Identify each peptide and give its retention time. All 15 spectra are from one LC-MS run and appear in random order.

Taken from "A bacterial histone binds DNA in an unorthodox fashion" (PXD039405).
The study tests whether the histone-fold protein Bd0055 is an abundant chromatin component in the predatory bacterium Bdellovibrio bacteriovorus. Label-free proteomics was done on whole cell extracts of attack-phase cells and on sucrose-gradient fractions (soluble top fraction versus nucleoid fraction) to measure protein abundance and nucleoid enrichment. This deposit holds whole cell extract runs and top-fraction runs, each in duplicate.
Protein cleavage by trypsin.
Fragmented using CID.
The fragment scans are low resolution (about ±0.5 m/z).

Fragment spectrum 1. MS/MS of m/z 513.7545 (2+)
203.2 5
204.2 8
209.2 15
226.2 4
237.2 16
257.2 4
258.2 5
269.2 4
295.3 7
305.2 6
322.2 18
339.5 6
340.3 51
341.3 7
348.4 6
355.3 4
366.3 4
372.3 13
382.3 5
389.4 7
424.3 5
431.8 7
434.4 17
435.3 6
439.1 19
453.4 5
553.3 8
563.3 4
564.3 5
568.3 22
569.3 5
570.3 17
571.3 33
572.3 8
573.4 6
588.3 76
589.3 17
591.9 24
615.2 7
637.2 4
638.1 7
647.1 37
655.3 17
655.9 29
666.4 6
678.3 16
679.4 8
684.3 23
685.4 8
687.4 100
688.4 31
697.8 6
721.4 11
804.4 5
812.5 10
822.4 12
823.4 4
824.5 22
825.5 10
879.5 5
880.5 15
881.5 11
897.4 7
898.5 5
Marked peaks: y3 +PQK at 372.3, y5 +ES at 588.3, y6 +V at 687.4, y7 +H at 824.5, b2 +AM at 203.2, b3 +H at 340.3, b5 +VE at 568.3, b6 +S at 655.3, b8 +PQ at 880.5, y2-H2O at 257.2, y2-NH3 at 258.2, y3-NH3 at 355.3, y5-H2O at 570.3, y5-NH3 at 571.3, b3-H2O at 322.2, b6-H2O at 637.2, b5 M+1 at 569.3, y5-NH3 M+1 at 572.3, y5 M+1 at 589.3, y6 M+1 at 688.4, y7 M+1 at 825.5, b8 M+1 at 881.5
ID: AMHVESPQK
Posterior probability: 99%
Runners-up: nothing close
Elution time: 29.1 minutes

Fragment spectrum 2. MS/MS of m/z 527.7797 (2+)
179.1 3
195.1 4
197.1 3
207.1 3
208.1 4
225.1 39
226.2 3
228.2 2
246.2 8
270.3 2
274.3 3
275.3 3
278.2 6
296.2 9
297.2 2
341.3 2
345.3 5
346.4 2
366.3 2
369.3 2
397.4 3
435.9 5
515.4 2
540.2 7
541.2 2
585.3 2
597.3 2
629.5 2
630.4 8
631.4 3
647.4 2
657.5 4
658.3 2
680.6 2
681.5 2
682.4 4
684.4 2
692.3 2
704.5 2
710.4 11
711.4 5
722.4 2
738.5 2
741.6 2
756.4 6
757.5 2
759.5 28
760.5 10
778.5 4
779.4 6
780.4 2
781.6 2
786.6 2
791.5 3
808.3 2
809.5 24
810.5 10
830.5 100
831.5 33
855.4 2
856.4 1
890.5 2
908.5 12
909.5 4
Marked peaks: y2 +VK at 246.2, y3 +V at 345.3, y5 +GI at 515.4, y6 +D at 630.4, y7 +E at 759.5, y8 +A at 830.5, b2 +SH at 225.1, b3 +A at 296.2, b5 +ED at 540.2, b6 +G at 597.3, b7 +I at 710.4, b8 +V at 809.5, b9 +V at 908.5, y2-H2O at 228.2, b2-H2O at 207.1, b3-H2O at 278.2, b7-H2O at 692.3, b8-H2O at 791.5, b9-H2O at 890.5, a2 at 197.1, a7 at 682.4, b5 M+1 at 541.2, y6 M+1 at 631.4, b7 M+1 at 711.4, y7 M+1 at 760.5, b8 M+1 at 810.5, y8 M+1 at 831.5, b9 M+1 at 909.5
ID: SHAEDGIVVK
Posterior probability: 99%
Runners-up: nothing close
Elution time: 37.2 minutes

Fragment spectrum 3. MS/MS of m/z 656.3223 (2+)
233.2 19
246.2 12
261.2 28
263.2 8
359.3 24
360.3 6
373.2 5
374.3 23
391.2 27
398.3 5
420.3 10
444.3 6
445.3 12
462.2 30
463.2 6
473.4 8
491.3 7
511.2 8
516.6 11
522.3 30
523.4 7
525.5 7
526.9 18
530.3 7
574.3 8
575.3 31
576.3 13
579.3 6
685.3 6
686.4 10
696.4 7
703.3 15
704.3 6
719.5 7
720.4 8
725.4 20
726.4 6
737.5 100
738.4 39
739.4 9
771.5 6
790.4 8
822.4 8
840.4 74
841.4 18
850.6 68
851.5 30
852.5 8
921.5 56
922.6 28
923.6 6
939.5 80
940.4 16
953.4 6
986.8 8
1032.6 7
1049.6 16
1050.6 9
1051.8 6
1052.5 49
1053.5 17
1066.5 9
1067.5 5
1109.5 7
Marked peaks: y2 +AR at 246.2, y3 +L at 359.3, y4 +Y at 522.3, y6 +QS at 737.5, y7 +L at 850.6, y8 +A at 921.5, y9 +Q at 1049.6, y9²⁺ at 525.5, b2 +M(+15.99)D at 263.2, b3 +Q at 391.2, b4 +A at 462.2, b5 +L at 575.3, b6 +Q at 703.3, b7 +S at 790.4, b8 +Y at 953.4, b9 +L at 1066.5, y6-H2O at 719.5, y6-NH3 at 720.4, y9-NH3 at 1032.6, b3-H2O at 373.2, b4-H2O at 444.3, b4-NH3 at 445.3, b6-H2O at 685.3, a10 at 1109.5, y3 M+1 at 360.3, b4 M+1 at 463.2, y4 M+1 at 523.4, b5 M+1 at 576.3, b6 M+1 at 704.3, y6 M+1 at 738.4, y7 M+1 at 851.5, y8 M+1 at 922.6, y9 M+1 at 1050.6, b9 M+1 at 1067.5
ID: M(+15.99)DQALQSYLAR
Posterior probability: 99%
Runners-up: nothing close
Elution time: 87.5 minutes

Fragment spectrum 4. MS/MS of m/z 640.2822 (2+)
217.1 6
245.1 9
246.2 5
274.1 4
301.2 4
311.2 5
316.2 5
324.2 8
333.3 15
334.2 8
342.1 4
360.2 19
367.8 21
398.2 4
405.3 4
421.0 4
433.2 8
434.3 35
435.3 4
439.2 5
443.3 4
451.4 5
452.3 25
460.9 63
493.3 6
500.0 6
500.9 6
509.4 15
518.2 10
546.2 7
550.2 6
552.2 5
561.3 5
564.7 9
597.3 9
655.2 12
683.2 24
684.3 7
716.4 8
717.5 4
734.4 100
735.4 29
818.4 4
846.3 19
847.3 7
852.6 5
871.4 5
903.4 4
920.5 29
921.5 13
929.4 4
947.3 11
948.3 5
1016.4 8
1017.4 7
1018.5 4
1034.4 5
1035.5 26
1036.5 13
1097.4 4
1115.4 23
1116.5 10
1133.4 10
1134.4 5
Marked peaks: y2 +VK at 246.2, y3 +S at 333.3, y4 +T at 434.3, y5 +Y at 597.3, y6 +H at 734.4, y6²⁺ at 367.8, y7 +W at 920.5, y7²⁺ at 460.9, y8 +D at 1035.5, b2 +DE at 245.1, b3 +D at 360.2, b4 +W at 546.2, b5 +H at 683.2, b6 +Y at 846.3, b7 +T at 947.3, b8 +S at 1034.4, b9 +V at 1133.4, y3-NH3 at 316.2, y6-H2O at 716.4, y7-NH3 at 903.4, y8-H2O²⁺ at 509.4, b3-H2O at 342.1, b7-H2O at 929.4, b8-H2O at 1016.4, b9-H2O at 1115.4, a2 at 217.1, a5 at 655.2, a6 at 818.4, a4 or y8²⁺ at 518.2, y4 M+1 at 435.3, b5 M+1 at 684.3, y6-H2O M+1 at 717.5, y6 M+1 at 735.4, b6 M+1 at 847.3, y7 M+1 at 921.5, b7 M+1 at 948.3, y8 M+1 at 1036.5, b9-H2O M+1 at 1116.5, b9 M+1 at 1134.4
ID: DEDWHYTSVK
Posterior probability: 99%
Runners-up: nothing close
Elution time: 64.6 minutes

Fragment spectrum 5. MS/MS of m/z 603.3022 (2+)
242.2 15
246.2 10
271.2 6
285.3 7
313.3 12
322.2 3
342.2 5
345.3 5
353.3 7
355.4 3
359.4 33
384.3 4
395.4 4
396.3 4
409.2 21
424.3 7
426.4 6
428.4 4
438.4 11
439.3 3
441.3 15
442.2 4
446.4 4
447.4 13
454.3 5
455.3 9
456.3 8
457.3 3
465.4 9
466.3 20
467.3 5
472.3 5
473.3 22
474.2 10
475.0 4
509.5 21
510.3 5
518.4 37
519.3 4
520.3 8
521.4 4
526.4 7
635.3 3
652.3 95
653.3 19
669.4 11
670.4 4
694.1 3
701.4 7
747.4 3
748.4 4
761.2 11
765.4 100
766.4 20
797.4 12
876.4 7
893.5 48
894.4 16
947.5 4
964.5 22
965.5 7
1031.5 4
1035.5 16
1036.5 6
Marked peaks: y2 +M(+15.99)R at 322.2, y3 +S at 409.2, y5 +DQ at 652.3, y6 +L at 765.4, y7 +Q at 893.5, y7²⁺ at 447.4, y8 +A at 964.5, y9 +A at 1035.5, y9²⁺ at 518.4, b3 +VAA at 242.2, b4 +A at 313.3, b5 +Q at 441.3, b7 +LD at 669.4, b8 +Q at 797.4, b10 +SM(+15.99) at 1031.5, y4-NH3 at 520.3, y5-NH3 at 635.3, y6-H2O at 747.4, y6-NH3 at 748.4, y7-NH3 at 876.4, y7-H2O²⁺ at 438.4, y8-NH3 at 947.5, y9-H2O²⁺ at 509.5, b5-NH3 at 424.3, a6 at 526.4, b5 M+1 at 442.2, y5 M+1 at 653.3, b7 M+1 at 670.4, y6 M+1 at 766.4, y7 M+1 at 894.4, y8 M+1 at 965.5, y9 M+1 at 1036.5
ID: VAAAQLDQSM(+15.99)R
Posterior probability: 99%
Runners-up: nothing close
Elution time: 43.2 minutes

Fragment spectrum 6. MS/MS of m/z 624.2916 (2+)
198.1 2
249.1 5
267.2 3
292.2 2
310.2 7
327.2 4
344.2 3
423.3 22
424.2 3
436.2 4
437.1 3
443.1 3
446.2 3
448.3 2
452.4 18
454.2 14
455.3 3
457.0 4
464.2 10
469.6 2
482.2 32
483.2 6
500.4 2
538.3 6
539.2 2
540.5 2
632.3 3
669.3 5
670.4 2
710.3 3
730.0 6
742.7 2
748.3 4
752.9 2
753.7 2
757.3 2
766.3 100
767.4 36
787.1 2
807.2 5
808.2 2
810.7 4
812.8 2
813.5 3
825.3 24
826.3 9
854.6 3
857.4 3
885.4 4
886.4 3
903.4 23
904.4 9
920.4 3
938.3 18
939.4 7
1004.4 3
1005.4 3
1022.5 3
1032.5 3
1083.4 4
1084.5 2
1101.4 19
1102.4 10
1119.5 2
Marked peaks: y2 +YK at 310.2, y3 +L at 423.3, y4 +D at 538.3, y5 +M at 669.3, y6 +P at 766.3, y7 +H at 903.4, y7²⁺ at 452.4, y8 +E at 1032.5, b5 at 482.2, b7 +PM at 710.3, b8 +D at 825.3, b9 +L at 938.3, b10 +Y at 1101.4, y2-H2O at 292.2, y6-H2O at 748.3, y7-H2O at 885.4, b3-H2O at 198.1, b4-H2O at 327.2, b5-H2O at 464.2, b8-H2O at 807.2, b9-H2O at 920.4, b10-H2O at 1083.4, a5 at 454.2, y3 M+1 at 424.2, b5 M+1 at 483.2, y4 M+1 at 539.2, y5 M+1 at 670.4, y6 M+1 at 767.4, b8-H2O M+1 at 808.2, b8 M+1 at 826.3, y7 M+1 at 904.4, b9 M+1 at 939.4, b10-H2O M+1 at 1084.5, b10 M+1 at 1102.4
ID: GGTEHPMDLYK
Posterior probability: 99%
Runners-up: nothing close
Elution time: 52.0 minutes

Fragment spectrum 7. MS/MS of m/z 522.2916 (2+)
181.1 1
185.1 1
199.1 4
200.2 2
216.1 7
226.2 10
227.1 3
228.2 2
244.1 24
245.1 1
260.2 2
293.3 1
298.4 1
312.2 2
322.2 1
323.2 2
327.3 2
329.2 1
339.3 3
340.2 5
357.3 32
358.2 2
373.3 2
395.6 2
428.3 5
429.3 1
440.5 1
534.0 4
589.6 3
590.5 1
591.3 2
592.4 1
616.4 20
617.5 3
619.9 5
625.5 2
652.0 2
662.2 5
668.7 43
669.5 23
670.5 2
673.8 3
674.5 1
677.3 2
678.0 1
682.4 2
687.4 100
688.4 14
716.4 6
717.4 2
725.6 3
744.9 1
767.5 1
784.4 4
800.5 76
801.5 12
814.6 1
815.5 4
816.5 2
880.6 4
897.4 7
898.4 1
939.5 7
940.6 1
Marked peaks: y2 +LK at 260.2, y3 +I at 373.3, y5 +DQ at 616.4, y6 +A at 687.4, y7 +I at 800.5, b2 +NE at 244.1, b3 +I at 357.3, b4 +A at 428.3, b7 +DQI at 784.4, b8 +L at 897.4, y6-H2O at 669.5, b2-H2O at 226.2, b3-H2O at 339.3, b3-NH3 at 340.2, b8-NH3 at 880.6, a2 at 216.1, b3 M+1 at 358.2, b4 M+1 at 429.3, y5 M+1 at 617.5, y6 M+1 at 688.4, y7 M+1 at 801.5, b8 M+1 at 898.4
ID: NEIADQILK
Posterior probability: 99%
Runners-up: nothing close
Elution time: 87.0 minutes

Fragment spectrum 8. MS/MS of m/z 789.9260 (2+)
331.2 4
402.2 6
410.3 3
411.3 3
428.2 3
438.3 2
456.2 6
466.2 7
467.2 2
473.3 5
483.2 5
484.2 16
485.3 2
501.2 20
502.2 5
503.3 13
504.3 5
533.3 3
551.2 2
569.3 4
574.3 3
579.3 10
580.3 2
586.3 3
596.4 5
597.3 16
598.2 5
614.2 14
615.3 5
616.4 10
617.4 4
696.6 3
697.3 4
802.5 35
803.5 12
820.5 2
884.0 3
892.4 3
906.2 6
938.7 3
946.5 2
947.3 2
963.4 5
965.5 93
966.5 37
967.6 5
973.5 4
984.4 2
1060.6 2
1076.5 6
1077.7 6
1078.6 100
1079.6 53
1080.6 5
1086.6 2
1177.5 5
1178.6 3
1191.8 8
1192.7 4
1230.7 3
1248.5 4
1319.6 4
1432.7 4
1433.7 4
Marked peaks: y3 +AIK at 331.2, y4 +A at 402.2, y5 +T at 503.3, y6 +L at 616.4, y8 +DA at 802.5, y9 +Y at 965.5, y10 +L at 1078.6, y11 +I at 1191.8, b5 at 501.2, b6 +L at 614.2, b8 +YD at 892.4, b9 +A at 963.4, b10 +L at 1076.5, b11 +T at 1177.5, b12 +A at 1248.5, b13 +A at 1319.6, b14 +I at 1432.7, y10-H2O at 1060.6, b5-H2O at 483.2, b5-NH3 at 484.2, b6-NH3 at 597.3, b12-H2O at 1230.7, a5 at 473.3, a6 at 586.3, b5 M+1 at 502.2, y5 M+1 at 504.3, b6-NH3 M+1 at 598.2, b6 M+1 at 615.3, y6 M+1 at 617.4, y8 M+1 at 803.5, y9 M+1 at 966.5, y10 M+1 at 1079.6, b11 M+1 at 1178.6, y11 M+1 at 1192.7, b14 M+1 at 1433.7
ID: GESNILYDALTAAIK
Posterior probability: 99%
Runners-up: nothing close
Elution time: 131.6 minutes

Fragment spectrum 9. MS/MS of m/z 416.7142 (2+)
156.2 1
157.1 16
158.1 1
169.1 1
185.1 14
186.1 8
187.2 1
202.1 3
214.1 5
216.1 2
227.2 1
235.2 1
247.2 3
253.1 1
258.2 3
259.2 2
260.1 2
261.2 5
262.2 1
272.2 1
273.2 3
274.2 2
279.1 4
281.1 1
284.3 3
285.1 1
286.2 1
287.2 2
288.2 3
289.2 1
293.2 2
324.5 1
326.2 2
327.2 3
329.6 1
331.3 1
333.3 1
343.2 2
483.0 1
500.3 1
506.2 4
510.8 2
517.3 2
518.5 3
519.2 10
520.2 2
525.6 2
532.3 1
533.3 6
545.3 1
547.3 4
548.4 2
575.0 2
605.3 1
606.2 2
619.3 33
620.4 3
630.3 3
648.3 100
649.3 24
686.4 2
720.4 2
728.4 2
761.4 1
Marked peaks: y4 at 519.2, y5 +E at 648.3, b2 +AI at 185.1, y5-H2O at 630.3, a2 at 157.1, y4 M+1 at 520.2, y5 M+1 at 649.3
ID: AIEDAWK
Posterior probability: 95%
Runners-up: nothing close
Elution time: 67.5 minutes

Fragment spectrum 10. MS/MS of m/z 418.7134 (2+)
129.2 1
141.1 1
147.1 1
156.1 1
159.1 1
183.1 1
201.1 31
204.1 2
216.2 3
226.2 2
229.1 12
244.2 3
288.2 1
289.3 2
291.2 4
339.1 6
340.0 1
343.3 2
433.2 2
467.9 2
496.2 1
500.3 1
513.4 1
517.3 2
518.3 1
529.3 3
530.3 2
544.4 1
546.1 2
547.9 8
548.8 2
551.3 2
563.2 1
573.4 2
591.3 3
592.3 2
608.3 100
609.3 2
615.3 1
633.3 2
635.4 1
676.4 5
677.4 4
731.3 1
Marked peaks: y3 +SGK at 291.2, y5 +M(+15.99)L at 551.3, y6 +G at 608.3, b2 +DI at 229.1, y6-NH3 at 591.3, a2 at 201.1, y6 M+1 at 609.3
ID: DIGM(+15.99)LSGK
Posterior probability: 99%
Runners-up: nothing close
Elution time: 50.5 minutes

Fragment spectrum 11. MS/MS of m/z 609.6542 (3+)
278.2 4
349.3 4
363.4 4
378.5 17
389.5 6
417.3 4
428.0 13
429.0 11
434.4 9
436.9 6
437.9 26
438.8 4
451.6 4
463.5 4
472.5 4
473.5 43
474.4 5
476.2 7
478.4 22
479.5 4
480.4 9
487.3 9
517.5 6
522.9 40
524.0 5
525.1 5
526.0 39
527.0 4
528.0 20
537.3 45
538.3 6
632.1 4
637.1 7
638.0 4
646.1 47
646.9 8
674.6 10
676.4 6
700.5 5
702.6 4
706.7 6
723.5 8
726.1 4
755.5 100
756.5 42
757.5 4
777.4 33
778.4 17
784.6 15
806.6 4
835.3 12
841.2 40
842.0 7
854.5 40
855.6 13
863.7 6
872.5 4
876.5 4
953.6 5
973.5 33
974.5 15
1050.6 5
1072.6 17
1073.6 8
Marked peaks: y4 at 480.4, y5 +G at 537.3, y7 +FA at 755.5, y7²⁺ at 378.5, y8 +V at 854.5, y8²⁺ at 428.0, y9 +V at 953.6, y10 +P at 1050.6, y10²⁺ at 526.0, y15²⁺ at 835.3, y16²⁺ +G at 863.7, b7 at 777.4, b8²⁺ +P at 437.9, b9 +V at 973.5, b9²⁺ at 487.3, b10 +V at 1072.6, b12²⁺ +FA at 646.1, b13²⁺ +G at 674.6, b15²⁺ +YG at 784.6, b16²⁺ +I at 841.2, b9-H2O²⁺ at 478.4, b10-H2O²⁺ at 528.0, y5 M+1 at 538.3, y7 M+1 at 756.5, b7 M+1 at 778.4, y8 M+1 at 855.6, b9 M+1 at 974.5, b10 M+1 at 1073.6
ID: TGDFREAPVVFAGYGIK
Posterior probability: 99%
Runners-up: nothing close
Elution time: 113.0 minutes

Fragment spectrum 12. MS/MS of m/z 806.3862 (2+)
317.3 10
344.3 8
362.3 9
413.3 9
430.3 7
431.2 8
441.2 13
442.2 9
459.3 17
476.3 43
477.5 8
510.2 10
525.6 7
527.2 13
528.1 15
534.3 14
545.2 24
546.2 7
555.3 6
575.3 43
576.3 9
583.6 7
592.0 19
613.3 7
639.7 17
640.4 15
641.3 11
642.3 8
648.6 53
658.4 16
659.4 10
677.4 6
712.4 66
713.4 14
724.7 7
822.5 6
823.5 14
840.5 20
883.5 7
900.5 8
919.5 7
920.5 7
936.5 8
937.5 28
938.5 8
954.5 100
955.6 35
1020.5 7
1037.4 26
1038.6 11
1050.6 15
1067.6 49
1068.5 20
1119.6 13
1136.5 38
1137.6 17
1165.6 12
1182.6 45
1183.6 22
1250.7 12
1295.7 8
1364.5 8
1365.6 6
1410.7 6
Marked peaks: y3 +NTK at 362.3, y4 +N at 476.3, y5 +V at 575.3, y6 +H at 712.4, y7 +Q at 840.5, y8 +N at 954.5, y9 +I at 1067.6, y9²⁺ at 534.3, y10 +D at 1182.6, y10²⁺ at 592.0, y11 +L at 1295.7, y11²⁺ at 648.6, y12 +D at 1410.7, b4 at 430.3, b5 +D at 545.2, b6 +I at 658.4, b8 +NQ at 900.5, b9 +H at 1037.4, b10 +V at 1136.5, b11 +N at 1250.7, b12 +N at 1364.5, y3-H2O at 344.3, y4-NH3 at 459.3, y7-H2O at 822.5, y7-NH3 at 823.5, y8-H2O at 936.5, y8-NH3 at 937.5, y9-NH3 at 1050.6, y10-NH3 at 1165.6, b4-NH3 at 413.3, b5-H2O at 527.2, b5-NH3 at 528.1, b8-NH3 at 883.5, b9-NH3 at 1020.5, b10-NH3 at 1119.6, b5 M+1 at 546.2, y5 M+1 at 576.3, y6 M+1 at 713.4, y8-NH3 M+1 at 938.5, y8 M+1 at 955.6, b9 M+1 at 1038.6, y9 M+1 at 1068.5, b10 M+1 at 1137.6, y10 M+1 at 1183.6, b12 M+1 at 1365.6
ID: NSDLDINQHVNNTK
Posterior probability: 99%
Runners-up: nothing close
Elution time: 47.5 minutes

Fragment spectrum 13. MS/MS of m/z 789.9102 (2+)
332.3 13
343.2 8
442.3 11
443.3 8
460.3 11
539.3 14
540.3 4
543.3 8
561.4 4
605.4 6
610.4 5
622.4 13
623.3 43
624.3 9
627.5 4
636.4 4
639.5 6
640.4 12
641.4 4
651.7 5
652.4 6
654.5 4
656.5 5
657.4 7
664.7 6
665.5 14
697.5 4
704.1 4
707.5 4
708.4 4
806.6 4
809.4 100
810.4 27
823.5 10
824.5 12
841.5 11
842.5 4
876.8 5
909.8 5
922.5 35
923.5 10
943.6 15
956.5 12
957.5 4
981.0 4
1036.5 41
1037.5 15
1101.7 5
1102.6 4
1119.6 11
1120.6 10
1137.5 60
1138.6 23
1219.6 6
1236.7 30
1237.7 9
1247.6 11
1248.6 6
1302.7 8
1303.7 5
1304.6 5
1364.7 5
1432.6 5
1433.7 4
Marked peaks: y3 +GQK at 332.3, y4 +Q at 460.3, y5 +Y at 623.3, y7 +AD at 809.4, y8 +L at 922.5, y9 +N at 1036.5, y10 +T at 1137.5, y11 +V at 1236.7, y12 +Q at 1364.7, b3 +TLQ at 343.2, b4 +V at 442.3, b5 +T at 543.3, b6 +N at 657.4, b8 +LA at 841.5, b9 +D at 956.5, b10 +Y at 1119.6, b11 +Q at 1247.6, y5-H2O at 605.4, b6-H2O at 639.5, b6-NH3 at 640.4, b8-H2O at 823.5, b8-NH3 at 824.5, b10-H2O at 1101.7, y5 M+1 at 624.3, b6-NH3 M+1 at 641.4, y7 M+1 at 810.4, b8 M+1 at 842.5, y8 M+1 at 923.5, b9 M+1 at 957.5, y9 M+1 at 1037.5, y10 M+1 at 1138.6, y11 M+1 at 1237.7, b11 M+1 at 1248.6
ID: TLQVTNLADYQGQK
Posterior probability: 99%
Runners-up: nothing close
Elution time: 92.6 minutes

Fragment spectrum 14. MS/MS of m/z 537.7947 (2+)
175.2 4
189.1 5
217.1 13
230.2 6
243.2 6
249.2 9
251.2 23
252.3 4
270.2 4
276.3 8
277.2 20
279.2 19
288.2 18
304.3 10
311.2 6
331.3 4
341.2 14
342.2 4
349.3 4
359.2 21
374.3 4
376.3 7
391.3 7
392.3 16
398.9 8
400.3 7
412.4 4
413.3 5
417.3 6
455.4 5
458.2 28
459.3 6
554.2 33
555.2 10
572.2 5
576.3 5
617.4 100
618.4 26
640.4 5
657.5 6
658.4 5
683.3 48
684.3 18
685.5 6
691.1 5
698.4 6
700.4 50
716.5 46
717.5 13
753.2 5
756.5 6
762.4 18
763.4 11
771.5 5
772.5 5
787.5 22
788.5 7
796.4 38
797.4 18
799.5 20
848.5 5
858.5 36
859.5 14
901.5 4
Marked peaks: y1 +R at 175.2, y2 +E at 304.3, y3 +L at 417.3, y5 +SI at 617.4, y6 +V at 716.5, y7 +A at 787.5, y8 +A at 858.5, b2 +SE at 217.1, b3 +A at 288.2, b4 +A at 359.2, b5 +V at 458.2, b7 +SI at 658.4, b8 +L at 771.5, y3-NH3 at 400.3, y6-H2O at 698.4, b3-H2O at 270.2, b4-H2O at 341.2, b7-H2O at 640.4, a2 at 189.1, a4 at 331.3, b5 M+1 at 459.3, y5 M+1 at 618.4, y6 M+1 at 717.5, y7 M+1 at 788.5, y8 M+1 at 859.5
ID: SEAAVSILER
Posterior probability: 99%
Runners-up: nothing close
Elution time: 80.5 minutes

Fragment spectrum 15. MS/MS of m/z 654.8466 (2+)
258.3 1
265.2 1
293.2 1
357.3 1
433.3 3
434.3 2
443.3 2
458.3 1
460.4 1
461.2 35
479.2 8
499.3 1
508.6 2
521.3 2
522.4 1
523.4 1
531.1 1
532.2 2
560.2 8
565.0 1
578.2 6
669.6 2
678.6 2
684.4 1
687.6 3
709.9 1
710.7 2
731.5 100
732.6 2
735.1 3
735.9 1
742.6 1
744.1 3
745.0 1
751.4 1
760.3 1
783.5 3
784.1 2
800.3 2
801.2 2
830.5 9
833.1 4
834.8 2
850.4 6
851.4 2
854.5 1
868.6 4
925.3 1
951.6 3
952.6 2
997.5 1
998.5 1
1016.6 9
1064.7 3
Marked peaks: y7 at 731.5, y8 +V at 830.5, y9 +W at 1016.6, b3 +EYW at 479.2, b4 +V at 578.2, b3-H2O at 461.2, b4-H2O at 560.2, y7 M+1 at 732.6
ID: EYWVPISSLSK
Posterior probability: 99%
Runners-up: nothing close
Elution time: 116.6 minutes